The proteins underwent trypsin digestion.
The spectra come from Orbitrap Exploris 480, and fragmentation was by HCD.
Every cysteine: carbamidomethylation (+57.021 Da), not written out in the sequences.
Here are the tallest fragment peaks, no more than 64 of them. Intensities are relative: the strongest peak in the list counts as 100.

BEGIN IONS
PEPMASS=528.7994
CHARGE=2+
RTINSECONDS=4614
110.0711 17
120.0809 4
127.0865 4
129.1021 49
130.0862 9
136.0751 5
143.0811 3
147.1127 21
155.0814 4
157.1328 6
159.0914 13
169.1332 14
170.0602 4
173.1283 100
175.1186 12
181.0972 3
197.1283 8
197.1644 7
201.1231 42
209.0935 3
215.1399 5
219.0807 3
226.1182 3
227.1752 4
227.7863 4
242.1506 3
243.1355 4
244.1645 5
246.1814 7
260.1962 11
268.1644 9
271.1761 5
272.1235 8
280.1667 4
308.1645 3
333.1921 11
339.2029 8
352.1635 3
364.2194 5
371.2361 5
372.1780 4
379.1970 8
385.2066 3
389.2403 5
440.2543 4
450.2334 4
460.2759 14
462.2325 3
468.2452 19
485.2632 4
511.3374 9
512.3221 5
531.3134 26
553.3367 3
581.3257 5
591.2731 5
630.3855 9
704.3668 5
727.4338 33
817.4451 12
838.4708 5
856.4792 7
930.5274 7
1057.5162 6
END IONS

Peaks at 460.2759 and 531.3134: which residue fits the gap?
That is a gap of 71.0375, so it matches alanine (A) (residue mass 71.0371).

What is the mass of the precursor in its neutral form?
The neutral mass is 1055.584 Da, from (m/z − 1.00728) × 2.

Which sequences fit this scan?
SLEPVAAELK
Posterior probability: 99%

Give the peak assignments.
- 129.1021: y1-H2O
- 130.0862: y1-NH3
- 143.0811: internal-AA
- 147.1127: y1
- 169.1332: internal-PV-CO
- 173.1283: a2
- 197.1283: internal-PV
- 201.1231: b2
- 215.1399: internal-LE-CO
- 242.1506: internal-VAA
- 243.1355: internal-LE
- 260.1962: y2
- 268.1644: internal-PVA
- 272.1235: internal-AAE
- 339.2029: internal-PVAA
- 364.2194: y7^2
- 385.2066: internal-AAEL
- 389.2403: y3
- 460.2759: y4
- 468.2452: internal-PVAAE
- 531.3134: y5
- 581.3257: internal-PVAAEL
- 630.3855: y6
- 727.4338: y7
- 838.4708: y8-H2O
- 856.4792: y8

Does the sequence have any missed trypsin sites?
The peptide contains none.